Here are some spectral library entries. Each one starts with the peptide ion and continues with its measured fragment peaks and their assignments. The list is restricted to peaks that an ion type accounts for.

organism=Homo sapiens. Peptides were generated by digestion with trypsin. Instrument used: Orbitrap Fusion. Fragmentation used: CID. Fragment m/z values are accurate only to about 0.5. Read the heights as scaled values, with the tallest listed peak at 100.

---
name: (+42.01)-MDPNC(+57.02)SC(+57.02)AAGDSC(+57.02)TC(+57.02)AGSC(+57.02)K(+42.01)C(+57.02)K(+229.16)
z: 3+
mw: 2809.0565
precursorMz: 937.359
ions:
  376.30: 17  # y1
  505.96: 19  # y6²⁺
  536.27: 28  # y2
  621.40: 18  # y8²⁺
  672.05: 18  # y9²⁺
  795.23: 25  # y11²⁺
  841.34: 30  # y20³⁺
  843.96: 19  # y12-H2O²⁺
  866.39: 25  # y4
  879.93: 74  # y21³⁺
  881.46: 100  # y13²⁺
  916.61: 34  # y14²⁺
  1010.54: 28  # y6
  1032.45: 33  # y16²⁺
  1076.13: 25  # y17²⁺
  1261.63: 28  # y20²⁺
Reliability: 0.99

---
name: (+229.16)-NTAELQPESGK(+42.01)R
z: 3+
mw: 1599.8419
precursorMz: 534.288
ions:
  245.13: 4  # y4²⁺
  358.37: 88  # y6²⁺
  379.82: 62  # b5²⁺
  402.32: 6  # y3
  422.52: 10  # y7²⁺
  443.77: 32  # b6²⁺
  478.90: 6  # y8²⁺
  489.23: 7  # y4
  516.27: 38  # b3
  517.41: 8  # b3+i
  645.27: 62  # b4
  646.33: 10  # b4+i
  715.39: 100  # y6
  716.47: 14  # y6+i
  758.42: 8  # b5
  886.51: 27  # b6
  887.58: 7  # b6+i
Reliability: 0.99

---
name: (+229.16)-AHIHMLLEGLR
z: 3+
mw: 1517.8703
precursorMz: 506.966
ions:
  327.17: 35  # y3-H2O
  345.04: 93  # y3 or b4²⁺
  410.25: 45  # b5²⁺ or a2
  438.31: 29  # b2
  449.08: 27  # b10³⁺
  466.80: 79  # b6²⁺
  484.92: 51  # y8²⁺
  501.04: 31  # parent-H2O³⁺
  523.28: 28  # b7²⁺ or a3
  551.20: 42  # b3
  587.77: 100  # b8²⁺
  700.45: 34  # y6
  831.53: 38  # y7
Reliability: 0.98

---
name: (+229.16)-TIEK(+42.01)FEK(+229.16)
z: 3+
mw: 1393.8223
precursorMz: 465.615
ions:
  326.91: 29  # y3²⁺
  372.39: 100  # b4²⁺
  376.29: 58  # y1
  377.19: 9  # y1+i
  411.84: 12  # y4²⁺
  444.26: 15  # b2
  445.92: 75  # b5²⁺
  487.35: 7  # y2-H2O
  505.22: 82  # y2
  506.26: 14  # y2+i
  510.42: 32  # b6²⁺
  573.32: 12  # b3
  652.57: 44  # y3
  743.58: 66  # b4
  890.52: 6  # b5
Reliability: 0.99